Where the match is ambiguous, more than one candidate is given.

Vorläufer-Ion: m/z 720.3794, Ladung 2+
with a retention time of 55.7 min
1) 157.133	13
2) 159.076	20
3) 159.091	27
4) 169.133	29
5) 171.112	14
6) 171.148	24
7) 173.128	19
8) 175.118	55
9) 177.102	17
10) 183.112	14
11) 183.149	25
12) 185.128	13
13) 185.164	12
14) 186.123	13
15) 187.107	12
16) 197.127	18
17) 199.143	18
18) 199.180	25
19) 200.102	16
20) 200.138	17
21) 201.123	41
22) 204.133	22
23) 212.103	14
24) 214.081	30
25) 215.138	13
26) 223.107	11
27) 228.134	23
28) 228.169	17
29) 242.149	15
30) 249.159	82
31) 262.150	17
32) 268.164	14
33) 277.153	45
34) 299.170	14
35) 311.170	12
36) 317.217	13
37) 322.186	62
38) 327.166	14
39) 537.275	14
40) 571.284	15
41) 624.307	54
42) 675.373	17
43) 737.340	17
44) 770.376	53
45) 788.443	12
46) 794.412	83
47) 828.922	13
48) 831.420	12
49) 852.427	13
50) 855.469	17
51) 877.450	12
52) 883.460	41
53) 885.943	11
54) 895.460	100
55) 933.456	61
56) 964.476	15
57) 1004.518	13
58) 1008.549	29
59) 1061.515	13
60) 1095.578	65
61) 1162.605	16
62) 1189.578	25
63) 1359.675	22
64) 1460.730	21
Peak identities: {"175.118": "y1", "537.275": "y5", "624.307": "y6", "794.412": "y8", "895.460": "y9", "1008.549": "y10", "1095.578": "y11", "877.450": "y9-H2O", "214.081": "b3-H2O", "327.166": "b4-H2O"}
Putative IDs:
1) GSSLSLTGISFTGGR [0.99]
PTMs: none
Calculated monoisotopic mass: 1438.7416 Da
Mass error: +1.8 ppm
Bond coverage: 7 of 14
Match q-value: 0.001
From protein: Uncharacterized protein (PTTT1_LOCUS29582, A0A8J9TPW9)
Location: 160-174
Observed mass: 1438.744 Da

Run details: The sample was obtained from Phaeodactylum tricornutum. Recorded for this sample: material: cells. For digestion, trypsin was used. Instrument: Q Exactive Plus.